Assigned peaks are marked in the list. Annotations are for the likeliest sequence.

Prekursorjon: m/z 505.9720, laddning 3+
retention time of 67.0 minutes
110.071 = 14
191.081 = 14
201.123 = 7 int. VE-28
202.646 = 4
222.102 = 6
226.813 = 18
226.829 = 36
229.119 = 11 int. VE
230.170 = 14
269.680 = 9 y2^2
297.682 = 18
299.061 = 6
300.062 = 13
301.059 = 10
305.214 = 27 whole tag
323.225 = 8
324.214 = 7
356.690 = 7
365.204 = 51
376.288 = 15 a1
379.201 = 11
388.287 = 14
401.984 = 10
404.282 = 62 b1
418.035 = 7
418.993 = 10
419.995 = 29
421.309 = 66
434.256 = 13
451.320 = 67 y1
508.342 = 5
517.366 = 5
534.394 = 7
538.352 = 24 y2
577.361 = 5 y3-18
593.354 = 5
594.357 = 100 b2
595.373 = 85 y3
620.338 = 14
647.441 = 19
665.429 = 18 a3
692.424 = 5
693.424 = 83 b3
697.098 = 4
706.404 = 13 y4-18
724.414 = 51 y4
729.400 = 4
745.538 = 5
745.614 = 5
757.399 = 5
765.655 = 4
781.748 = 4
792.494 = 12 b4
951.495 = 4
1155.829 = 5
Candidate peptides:
  (+304.21)-VW(+3.99)VVEGSK(+304.21): 0.90
Modifications: a TMTpro tag on the N-terminus, oxidation to kynurenine on W2 and a TMTpro tag on K8
Formula: C57[13C]14H116N12[15N]4O19
Theoretical neutral mass: 1514.8954 Da
Error: -0.8 ppm
Explained intensity: 55%
Observed mass: 1514.894 Da
Residues the ladder does not order: none

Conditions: For digestion, trypsin was used. Recorded on Orbitrap Fusion Lumos.